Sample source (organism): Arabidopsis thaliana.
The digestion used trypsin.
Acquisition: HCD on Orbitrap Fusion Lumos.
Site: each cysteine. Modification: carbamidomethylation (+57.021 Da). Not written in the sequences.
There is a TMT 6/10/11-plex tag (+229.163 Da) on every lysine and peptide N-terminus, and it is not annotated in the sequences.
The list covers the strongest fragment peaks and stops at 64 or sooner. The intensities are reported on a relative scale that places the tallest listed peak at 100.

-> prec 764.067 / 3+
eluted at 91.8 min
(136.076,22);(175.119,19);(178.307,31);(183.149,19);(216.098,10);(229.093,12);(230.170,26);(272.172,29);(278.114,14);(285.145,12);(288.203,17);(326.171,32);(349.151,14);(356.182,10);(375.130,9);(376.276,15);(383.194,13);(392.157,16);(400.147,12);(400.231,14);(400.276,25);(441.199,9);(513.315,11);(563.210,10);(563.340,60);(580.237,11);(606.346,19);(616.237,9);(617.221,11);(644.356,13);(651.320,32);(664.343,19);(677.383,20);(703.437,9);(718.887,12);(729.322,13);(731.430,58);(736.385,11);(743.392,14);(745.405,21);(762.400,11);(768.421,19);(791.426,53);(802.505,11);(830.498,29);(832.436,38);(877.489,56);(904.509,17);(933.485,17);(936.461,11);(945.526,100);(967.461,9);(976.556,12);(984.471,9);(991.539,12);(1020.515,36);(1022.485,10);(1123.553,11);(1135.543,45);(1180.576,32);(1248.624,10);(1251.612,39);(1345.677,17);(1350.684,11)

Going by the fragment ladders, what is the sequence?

Neutral precursor mass: 2289.179 Da, from m/z 764.067 at charge 3+.

We read the y series from the C-terminus, starting from water plus a proton (19.018):
y1 175.119: +156.101 = R
y2 272.172: +97.053 = P
y3 400.231: +128.059 = Q
y4 513.315: +113.084 = L/I
y5 644.356: +131.041 = M
y6 745.405: +101.049 = T
y7 832.436: +87.031 = S
y8 933.485: +101.049 = T
y9 1020.515: +87.030 = S
y10 1135.543: +115.028 = D
y11 1248.624: +113.081 = L/I
y12 1345.677: +97.053 = P
Spacing between the final y ion and MH+: 944.51 = an open gap

b series, N-terminal residue first, counted from a proton (1.007):
b2 400.276: +399.269 = a gap that may be A + V, or G + L/I, after taking off the terminal +229.16 (this step gives no order)
b3 563.340: +163.064 = Y
b5 731.430: +168.090 = a gap that may be A + P (this step gives no order)
b6 830.498: +99.068 = V
b7 945.526: +115.028 = D

Result: [gap 399.269]Y[gap 168.090]VDPLDSTSTMLQPR, incomplete where a mass is shown. I and L are not distinguished.

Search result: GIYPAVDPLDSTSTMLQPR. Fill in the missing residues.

(+229.16)-GI weighs 399.268, for the gap of 399.269.
PA weighs 168.090, for the gap of 168.090.
The peptide's calculated mass is 2289.188 Da.

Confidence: highly likely
Assignments:
ion	m/z
Y immonium	136.076
y1+	175.119
tag ion	230.170
y2+	272.172
internal-DPL	326.171
internal-PAVD	383.194
y3+	400.231
b2+	400.276
internal-DPLD	441.199
y4+	513.315
b3+	563.340
y5+	644.356
y12-H2O++	664.343
a5+	703.437
b5+	731.430
y6+	745.405
a6+	802.505
b6+	830.498
y7+	832.436
y8+	933.485
b7+	945.526
y9+	1020.515
y10+	1135.543
y11+	1248.624
y12+	1345.677